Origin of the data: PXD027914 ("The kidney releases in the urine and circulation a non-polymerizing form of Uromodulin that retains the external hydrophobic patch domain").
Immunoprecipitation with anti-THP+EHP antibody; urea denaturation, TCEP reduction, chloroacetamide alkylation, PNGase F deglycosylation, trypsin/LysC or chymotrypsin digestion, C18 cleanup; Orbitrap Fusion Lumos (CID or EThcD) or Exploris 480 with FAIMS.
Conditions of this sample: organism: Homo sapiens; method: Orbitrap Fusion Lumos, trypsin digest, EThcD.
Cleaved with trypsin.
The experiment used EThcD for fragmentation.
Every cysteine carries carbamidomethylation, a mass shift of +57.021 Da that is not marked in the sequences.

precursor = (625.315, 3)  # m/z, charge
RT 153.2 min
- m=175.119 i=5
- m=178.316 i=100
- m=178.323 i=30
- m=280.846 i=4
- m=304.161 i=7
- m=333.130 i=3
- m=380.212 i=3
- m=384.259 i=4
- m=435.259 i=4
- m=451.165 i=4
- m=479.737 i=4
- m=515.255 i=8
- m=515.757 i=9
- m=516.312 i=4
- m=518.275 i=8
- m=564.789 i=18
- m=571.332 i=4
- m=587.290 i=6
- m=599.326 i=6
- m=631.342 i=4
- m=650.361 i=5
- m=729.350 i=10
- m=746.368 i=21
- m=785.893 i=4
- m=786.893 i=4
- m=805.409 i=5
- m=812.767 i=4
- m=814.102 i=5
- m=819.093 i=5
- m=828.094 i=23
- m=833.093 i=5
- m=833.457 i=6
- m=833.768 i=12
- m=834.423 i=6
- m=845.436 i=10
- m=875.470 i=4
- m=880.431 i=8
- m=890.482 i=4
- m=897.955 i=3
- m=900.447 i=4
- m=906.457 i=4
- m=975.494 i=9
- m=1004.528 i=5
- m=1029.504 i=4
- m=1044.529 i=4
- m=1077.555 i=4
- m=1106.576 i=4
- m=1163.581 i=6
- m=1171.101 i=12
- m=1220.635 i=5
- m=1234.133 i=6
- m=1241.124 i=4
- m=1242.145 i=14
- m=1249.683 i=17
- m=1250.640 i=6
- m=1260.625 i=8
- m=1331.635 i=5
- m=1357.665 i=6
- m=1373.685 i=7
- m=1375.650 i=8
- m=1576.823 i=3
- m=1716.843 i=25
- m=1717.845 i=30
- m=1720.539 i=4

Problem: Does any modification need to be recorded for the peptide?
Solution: No reportable modification.

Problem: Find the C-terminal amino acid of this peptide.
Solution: Arginine (R).

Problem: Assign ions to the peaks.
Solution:
mz,ion
175.119,y1
304.161,y2
516.312,y4
518.275,c4
587.290,y10^2
631.342,y5
746.368,y6
845.436,y7
900.447,z8
975.494,c8
1029.504,b9
1044.529,y9
1260.625,c11
1357.665,z12
1373.685,y12
1375.650,c12
1716.843,c15
1717.845,c15 isotope

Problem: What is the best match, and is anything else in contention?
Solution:
1. VQLCSIEQAVDDVLER [99%]

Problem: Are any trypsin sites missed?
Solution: No.

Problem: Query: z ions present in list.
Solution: z8 and z12.